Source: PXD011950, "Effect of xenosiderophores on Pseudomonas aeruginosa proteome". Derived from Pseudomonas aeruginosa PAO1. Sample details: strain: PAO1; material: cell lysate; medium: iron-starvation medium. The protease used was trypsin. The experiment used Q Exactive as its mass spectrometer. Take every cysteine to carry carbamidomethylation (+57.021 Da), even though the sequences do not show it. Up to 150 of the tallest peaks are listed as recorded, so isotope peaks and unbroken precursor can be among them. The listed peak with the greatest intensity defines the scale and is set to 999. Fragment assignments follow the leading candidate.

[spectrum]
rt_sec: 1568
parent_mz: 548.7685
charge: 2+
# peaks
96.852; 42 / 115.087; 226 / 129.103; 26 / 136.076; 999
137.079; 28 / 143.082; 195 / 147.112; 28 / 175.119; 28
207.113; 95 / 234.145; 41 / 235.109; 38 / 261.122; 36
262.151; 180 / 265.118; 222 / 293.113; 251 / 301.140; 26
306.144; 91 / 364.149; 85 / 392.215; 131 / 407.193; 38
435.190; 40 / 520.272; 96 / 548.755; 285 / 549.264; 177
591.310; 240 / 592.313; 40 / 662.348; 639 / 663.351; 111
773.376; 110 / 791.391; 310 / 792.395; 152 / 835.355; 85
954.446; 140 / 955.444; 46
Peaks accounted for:
147.112: y1 +K
234.145: y2 +S
392.215: y4 +GT
520.272: y5 +Q
591.310: y6 +A
662.348: y7 +A
791.391: y8 +E
954.446: y9 +Y
143.082: b2 +AA
306.144: b3 +Y
435.190: b4 +E
129.103: y1-H2O
773.376: y8-H2O
115.087: a2
407.193: a4
207.113: int AY-CO
235.109: int AY
265.118: int YE-CO
293.113: int YE
364.149: int AYE
136.076: imm(Y)
137.079: imm(Y)+i
592.313: y6+i
663.351: y7+i
792.395: y8+i
955.444: y9+i
Best hit: AAYEAAQGTSK
How sure: almost certain, 99%
Precursor error: +2.5 ppm | Explained intensity: 84% | Cleavages seen: 8 of 10 | Protein match: ribonucleoside-diphosphate reductase (nrdJb, Q9HT77) | Location: 179-189 | Protein's organism: Pseudomonas aeruginosa | Measured neutral mass: 1095.522 Da | Order taken from the database: G8-T9